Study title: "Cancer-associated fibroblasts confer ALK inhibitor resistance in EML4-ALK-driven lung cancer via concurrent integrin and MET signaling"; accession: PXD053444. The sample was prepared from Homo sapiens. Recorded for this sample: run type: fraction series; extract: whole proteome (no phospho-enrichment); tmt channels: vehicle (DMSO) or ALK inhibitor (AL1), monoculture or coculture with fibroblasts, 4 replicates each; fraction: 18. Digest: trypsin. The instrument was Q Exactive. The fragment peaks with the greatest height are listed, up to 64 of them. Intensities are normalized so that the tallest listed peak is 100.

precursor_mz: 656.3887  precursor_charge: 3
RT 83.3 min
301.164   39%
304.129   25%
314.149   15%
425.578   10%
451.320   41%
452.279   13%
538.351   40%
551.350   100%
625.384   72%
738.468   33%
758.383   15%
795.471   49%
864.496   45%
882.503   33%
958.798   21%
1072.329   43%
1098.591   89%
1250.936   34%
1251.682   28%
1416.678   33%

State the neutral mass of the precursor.
1966.144 Da, i.e. (m/z − 1.00728) × 3.

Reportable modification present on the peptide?
Yes, the peptide is modified: a TMTpro tag on the N-terminus and a TMTpro tag on K12.

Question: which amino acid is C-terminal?
That is lysine (K).

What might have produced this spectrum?
  (tmtpro)-FVPFSFSLLSSK(tmtpro) (very high)

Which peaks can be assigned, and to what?
y1 451.320; y2 538.351; y3 625.384; y4 738.468; b1 452.279; b2 551.350; b4 795.471; b5 882.503; b5-18 864.496; b7-18 1098.591

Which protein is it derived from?
V-type proton ATPase 116 kDa subunit a 2 (ATP6V0A2, Q9Y487), residues 837 to 848.